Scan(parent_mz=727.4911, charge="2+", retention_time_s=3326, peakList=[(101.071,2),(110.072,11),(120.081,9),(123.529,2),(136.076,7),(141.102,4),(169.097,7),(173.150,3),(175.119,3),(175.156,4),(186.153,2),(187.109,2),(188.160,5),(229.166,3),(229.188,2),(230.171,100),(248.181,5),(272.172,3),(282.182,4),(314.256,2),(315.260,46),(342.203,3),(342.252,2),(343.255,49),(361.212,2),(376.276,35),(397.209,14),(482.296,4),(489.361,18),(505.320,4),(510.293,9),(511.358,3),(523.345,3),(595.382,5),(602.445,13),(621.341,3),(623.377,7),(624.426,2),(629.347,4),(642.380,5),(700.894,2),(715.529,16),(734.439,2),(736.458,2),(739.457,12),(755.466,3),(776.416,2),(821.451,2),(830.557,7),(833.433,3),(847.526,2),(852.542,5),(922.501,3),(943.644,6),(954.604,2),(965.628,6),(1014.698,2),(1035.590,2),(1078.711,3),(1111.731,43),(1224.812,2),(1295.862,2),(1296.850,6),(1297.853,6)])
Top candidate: (tmt)-IPALDLLIK(tmt)
Conf.: high
Chemical formula: C64[13C]8H126N12[15N]2O16
Calculated monoisotopic mass: 1452.9685 Da
Precursor mass error: -0.6 ppm
Bonds covered: 7 of 8
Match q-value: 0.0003
Measured neutral mass: 1452.968 Da
Assignments: int. PA-CO (141.102), int. PA (169.097), cleaved tag (230.171), int. PAL (282.182), a1 (315.260), int. LDL (342.203), b1 (343.255), y1 (376.276), int. PALD (397.209), y2 (489.361), int. PALDL (510.293), y3 (602.445), int. PALDLL (623.377), b4 (624.426), y4 (715.529), b5 (739.457), y5 (830.557), b6 (852.542), y6 (943.644), b7 (965.628), b8 (1078.711), y8 (1111.731)

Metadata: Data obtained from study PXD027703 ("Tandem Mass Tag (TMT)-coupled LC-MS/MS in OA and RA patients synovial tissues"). This sample is of Homo sapiens origin. Sample conditions: run type: fraction series; material: synovial tissue; mixed groups: rheumatoid arthritis pools and osteoarthritis pools; extract: high pH reversed-phase peptide fraction. Proteolysis was carried out with trypsin. The instrument was Q Exactive, and the fragmentation method was HCD.